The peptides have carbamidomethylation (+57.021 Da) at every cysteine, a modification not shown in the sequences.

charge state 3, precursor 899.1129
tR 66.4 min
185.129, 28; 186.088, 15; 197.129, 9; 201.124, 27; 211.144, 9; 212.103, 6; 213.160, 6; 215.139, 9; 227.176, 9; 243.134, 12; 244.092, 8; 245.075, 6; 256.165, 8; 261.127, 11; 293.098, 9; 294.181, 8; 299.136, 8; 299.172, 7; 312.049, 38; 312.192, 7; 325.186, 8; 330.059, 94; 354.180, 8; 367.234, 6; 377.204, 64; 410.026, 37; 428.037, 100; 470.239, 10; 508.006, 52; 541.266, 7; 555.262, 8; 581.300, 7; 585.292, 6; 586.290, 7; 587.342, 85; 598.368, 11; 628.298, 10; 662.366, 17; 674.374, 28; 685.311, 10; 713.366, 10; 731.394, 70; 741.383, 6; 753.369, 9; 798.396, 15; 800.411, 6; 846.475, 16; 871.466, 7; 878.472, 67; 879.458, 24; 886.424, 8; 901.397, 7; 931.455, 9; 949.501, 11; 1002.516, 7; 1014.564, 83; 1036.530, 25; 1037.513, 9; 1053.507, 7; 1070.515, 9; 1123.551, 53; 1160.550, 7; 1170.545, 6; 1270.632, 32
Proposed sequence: LAAEDANLSAGGVANAFSSAFGSPITEK [firm, 99%]
PTMs: none
Elemental formula: C117H183N31O42
Theoretical neutral mass: 2694.3137 Da
Bond coverage: 14 of 27
Peak labels:
- b(2), 185.13
- AGG internal, 186.09
- b(3), 256.17
- PIT-18 internal, 294.18
- ANL internal, 299.17
- PIT internal, 312.19
- y(3), 377.20
- y(5), 587.34
- y(6), 674.37
- b(7), 685.31
- y(7), 731.39
- b(8), 798.40
- y(8), 878.47
- y(9), 949.50
- y(10), 1036.53
- b(12), 1070.52
- y(11), 1123.55
- y(12), 1270.63

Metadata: Digestion was done with trypsin.